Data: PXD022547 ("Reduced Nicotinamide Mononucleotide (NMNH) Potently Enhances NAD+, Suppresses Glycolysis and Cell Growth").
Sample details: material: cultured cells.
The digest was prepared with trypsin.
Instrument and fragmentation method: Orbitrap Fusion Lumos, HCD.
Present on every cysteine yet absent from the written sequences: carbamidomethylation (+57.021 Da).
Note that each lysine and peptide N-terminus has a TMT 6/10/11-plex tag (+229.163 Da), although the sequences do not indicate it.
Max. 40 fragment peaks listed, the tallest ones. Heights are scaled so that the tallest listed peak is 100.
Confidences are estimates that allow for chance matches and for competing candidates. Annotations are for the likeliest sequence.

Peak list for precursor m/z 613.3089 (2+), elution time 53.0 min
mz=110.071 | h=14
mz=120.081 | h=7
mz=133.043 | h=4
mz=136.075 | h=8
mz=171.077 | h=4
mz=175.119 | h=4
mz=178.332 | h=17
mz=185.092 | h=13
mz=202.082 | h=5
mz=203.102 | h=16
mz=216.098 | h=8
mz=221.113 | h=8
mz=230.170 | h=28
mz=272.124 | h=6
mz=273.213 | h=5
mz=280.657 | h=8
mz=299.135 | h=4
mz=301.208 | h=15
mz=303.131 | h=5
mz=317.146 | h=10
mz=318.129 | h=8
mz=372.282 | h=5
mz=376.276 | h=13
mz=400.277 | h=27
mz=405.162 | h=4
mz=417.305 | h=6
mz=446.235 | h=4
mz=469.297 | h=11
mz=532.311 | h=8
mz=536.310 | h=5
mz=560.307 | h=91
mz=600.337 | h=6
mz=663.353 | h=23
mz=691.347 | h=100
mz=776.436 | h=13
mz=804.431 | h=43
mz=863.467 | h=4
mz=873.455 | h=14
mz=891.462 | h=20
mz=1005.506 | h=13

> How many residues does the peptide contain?
Length: 9 residues.

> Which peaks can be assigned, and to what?
b4: 691.347
b3: 560.307
b5: 804.431
cleaved tag: 230.170
b2: 400.277
a4: 663.353
b6: 891.462
y2-H2O: 203.102
b1: 301.208
b6-H2O: 873.455
a5: 776.436
b7: 1005.506
y3-H2O: 317.146
y3-NH3: 318.129
int. NT: 216.098
a3: 532.311
y2: 221.113
a2: 372.282
a1: 273.213
int. SNT: 303.131
int. SN: 202.082
a6: 863.467
immonium C(cam): 133.043
y4-NH3: 405.162

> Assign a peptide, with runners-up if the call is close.
1. AVCMLSNTT	0.99